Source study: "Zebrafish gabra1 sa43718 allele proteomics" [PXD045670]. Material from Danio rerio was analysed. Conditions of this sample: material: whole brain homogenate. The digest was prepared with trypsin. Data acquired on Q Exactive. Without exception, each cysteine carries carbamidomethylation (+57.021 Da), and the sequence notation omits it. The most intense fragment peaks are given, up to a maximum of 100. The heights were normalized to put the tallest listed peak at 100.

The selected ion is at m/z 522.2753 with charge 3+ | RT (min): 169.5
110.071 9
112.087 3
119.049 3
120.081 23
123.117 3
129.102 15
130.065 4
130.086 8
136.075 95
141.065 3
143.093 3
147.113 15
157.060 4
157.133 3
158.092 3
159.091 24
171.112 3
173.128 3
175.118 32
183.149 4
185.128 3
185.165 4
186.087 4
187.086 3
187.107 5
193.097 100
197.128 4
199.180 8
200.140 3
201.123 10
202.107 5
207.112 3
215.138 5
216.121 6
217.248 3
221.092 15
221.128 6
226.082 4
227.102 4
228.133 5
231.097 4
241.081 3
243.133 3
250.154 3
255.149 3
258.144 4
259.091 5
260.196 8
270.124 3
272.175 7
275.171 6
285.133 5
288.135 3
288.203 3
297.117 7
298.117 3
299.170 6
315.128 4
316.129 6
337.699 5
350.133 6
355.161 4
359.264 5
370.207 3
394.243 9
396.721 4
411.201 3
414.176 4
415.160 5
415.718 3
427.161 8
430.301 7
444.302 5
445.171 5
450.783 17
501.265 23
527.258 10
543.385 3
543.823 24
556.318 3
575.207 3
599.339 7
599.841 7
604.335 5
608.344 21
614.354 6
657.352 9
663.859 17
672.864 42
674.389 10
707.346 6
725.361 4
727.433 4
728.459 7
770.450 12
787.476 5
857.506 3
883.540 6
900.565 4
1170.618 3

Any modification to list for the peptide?
Nope.

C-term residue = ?
That is arginine (R).

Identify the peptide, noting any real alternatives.
* GYEEWLLTEIRR 99%

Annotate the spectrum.
* 175.118 = y1+
* 444.302 = y3+
* 674.389 = y5+
* 337.699 = y5++
* 787.476 = y6+
* 394.243 = y6++
* 900.565 = y7+
* 450.783 = y7++
* 543.823 = y8++
* 608.344 = y9++
* 672.864 = y10++
* 221.092 = b2+
* 350.133 = b3+
* 158.092 = y1-NH3+
* 556.318 = y4-NH3+
* 770.450 = y6-NH3+
* 883.540 = y7-NH3+
* 599.339 = y9-H2O++
* 663.859 = y10-H2O++
* 193.097 = a2+
* 197.128 = internal LT-H2O
* 215.138 = internal LT
* 231.097 = internal TE
* 241.081 = internal EE-H2O
* 243.133 = internal EI
* 259.091 = internal EE
* 288.135 = internal EW-CO
* 298.117 = internal EW-H2O
* 316.129 = internal EW
* 427.161 = internal EEW-H2O
* 445.171 = internal EEW
* 112.087 = imm R-NH3
* 136.075 = imm Y
* 159.091 = imm W
* 599.841 = y9-H2O++ 13C

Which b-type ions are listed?
b2 and b3.

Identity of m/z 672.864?
Peak at m/z 672.864, assigned y10++: the last 10 residues (EEWLLTEIRR), charge 2+.

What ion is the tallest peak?
The m/z 193.097 peak is a2+, meaning the first 2 residues (GY), charge 1+, minus CO.